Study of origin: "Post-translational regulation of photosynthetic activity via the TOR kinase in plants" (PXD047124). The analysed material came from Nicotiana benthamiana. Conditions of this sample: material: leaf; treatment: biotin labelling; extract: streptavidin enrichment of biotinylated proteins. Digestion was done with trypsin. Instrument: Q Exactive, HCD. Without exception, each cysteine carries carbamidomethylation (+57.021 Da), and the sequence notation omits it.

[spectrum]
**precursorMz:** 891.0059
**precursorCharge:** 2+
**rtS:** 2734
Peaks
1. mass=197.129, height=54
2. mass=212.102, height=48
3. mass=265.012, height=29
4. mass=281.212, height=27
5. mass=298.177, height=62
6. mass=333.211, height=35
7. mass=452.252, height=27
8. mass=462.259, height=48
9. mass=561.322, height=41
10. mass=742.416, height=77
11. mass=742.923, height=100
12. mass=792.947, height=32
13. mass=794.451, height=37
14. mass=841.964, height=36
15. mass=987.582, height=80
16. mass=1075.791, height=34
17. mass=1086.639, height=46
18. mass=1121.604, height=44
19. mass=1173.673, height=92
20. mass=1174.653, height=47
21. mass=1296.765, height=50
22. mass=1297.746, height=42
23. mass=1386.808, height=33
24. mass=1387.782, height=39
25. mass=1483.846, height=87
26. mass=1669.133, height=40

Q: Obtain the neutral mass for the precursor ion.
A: 1779.997 Da, from (m/z − 1.00728) × 2.

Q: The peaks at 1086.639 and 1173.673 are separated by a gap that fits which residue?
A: A residue mass of 87.032, that of serine (S), matches the observed gap of 87.034.

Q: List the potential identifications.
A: VPTPNVSVVDLVVQ[+0.9840]VSK
How sure: 98%

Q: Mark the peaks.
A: 197.129 -> b2 | 212.102 -> PN internal | 298.177 -> b3 | 333.211 -> y3 | 462.259 -> y4 | 561.322 -> y5 | 742.416 -> y14++ | 742.923 -> y14++ M+1 | 792.947 -> y15++ | 794.451 -> b8 | 987.582 -> y9 | 1086.639 -> y10 | 1121.604 -> b11 | 1173.673 -> y11 | 1386.808 -> y13 | 1483.846 -> y14